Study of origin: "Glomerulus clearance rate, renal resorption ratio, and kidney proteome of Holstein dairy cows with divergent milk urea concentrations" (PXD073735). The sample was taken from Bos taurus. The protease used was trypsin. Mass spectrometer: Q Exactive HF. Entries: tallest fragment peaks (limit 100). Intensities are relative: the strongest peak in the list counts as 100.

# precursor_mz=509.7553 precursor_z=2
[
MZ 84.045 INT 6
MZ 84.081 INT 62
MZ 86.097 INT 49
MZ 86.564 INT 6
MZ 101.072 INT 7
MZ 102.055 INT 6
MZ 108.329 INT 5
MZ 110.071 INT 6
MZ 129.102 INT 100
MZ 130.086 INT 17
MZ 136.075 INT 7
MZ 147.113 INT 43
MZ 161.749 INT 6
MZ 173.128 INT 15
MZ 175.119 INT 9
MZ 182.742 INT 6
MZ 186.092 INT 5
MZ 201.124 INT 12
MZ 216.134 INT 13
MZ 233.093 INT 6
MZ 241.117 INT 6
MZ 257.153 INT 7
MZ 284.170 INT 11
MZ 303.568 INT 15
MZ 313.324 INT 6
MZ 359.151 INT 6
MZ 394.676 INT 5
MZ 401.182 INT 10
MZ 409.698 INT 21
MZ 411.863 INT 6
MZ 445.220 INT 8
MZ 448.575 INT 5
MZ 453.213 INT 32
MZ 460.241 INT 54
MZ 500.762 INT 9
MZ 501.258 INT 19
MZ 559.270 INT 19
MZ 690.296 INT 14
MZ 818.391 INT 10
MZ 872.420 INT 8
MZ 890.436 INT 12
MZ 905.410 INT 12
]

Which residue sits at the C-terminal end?
Lysine [K].

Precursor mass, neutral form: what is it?
The m/z less the proton mass (1.00728), all multiplied by 2, is 1017.496 Da.

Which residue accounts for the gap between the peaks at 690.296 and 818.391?
Subtraction gives 128.095, which matches the residue mass of lysine (K) (128.095).

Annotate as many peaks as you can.
84.05 is immonium E-H2O, 84.08 is immonium K-NH3, 86.10 is immonium L/I, 102.06 is immonium E, 129.10 is y1-H2O, 130.09 is y1-NH3, 147.11 is y1, 173.13 is a2, 201.12 is b2, 216.13 is internal SK, 401.18 is y7-NH3 2+, 409.70 is y7 2+, 453.21 is y8 2+, 460.24 is y4, 559.27 is b5, 690.30 is y6, 818.39 is y7

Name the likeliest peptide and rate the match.
1. ISKDDPSEK: secure

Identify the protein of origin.
Fructose-1,6-bisphosphatase 1 (FBP1, Q3SZB7), residues 143 to 151 (other genes whose proteins hold it: 1).

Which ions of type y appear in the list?
y1, y4, y6, y7 and y8.

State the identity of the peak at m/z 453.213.
The ion y8 2+ gives the peak at m/z 453.213; it corresponds to the last 8 residues (SKDDPSEK), charge 2+.

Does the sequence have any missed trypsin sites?
It contains 1, located after K3.